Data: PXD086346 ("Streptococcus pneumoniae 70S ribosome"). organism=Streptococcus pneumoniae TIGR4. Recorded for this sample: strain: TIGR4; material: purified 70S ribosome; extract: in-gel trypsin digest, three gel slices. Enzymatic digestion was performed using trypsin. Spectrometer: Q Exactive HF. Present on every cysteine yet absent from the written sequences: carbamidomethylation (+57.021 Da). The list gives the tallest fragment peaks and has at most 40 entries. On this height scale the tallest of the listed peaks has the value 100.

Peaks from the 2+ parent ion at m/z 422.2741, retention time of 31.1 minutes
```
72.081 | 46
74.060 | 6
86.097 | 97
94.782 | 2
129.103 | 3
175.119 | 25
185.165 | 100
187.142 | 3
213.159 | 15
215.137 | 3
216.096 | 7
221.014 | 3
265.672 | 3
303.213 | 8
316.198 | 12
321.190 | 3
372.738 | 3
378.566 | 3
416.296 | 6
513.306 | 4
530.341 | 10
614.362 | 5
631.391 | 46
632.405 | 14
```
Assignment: VITNLKR - tentative; else VLTNLKR - tentative
These differ only by I and L, which have the same mass.
Neutral mass: 842.534 Da
Fragment ions, assuming the first: 72.081 (imm(V)), 74.060 (imm(T)), 86.097 (imm(L/I)), 175.119 (y1), 185.165 (a2), 187.142 (int. IT-CO), 213.159 (b2), 215.137 (int. IT), 216.096 (int. TN), 265.672 (y4(2+)), 303.213 (y2), 316.198 (y5(2+)), 372.738 (y6(2+)), 416.296 (y3), 513.306 (y4-NH3), 530.341 (y4), 614.362 (y5-NH3), 631.391 (y5)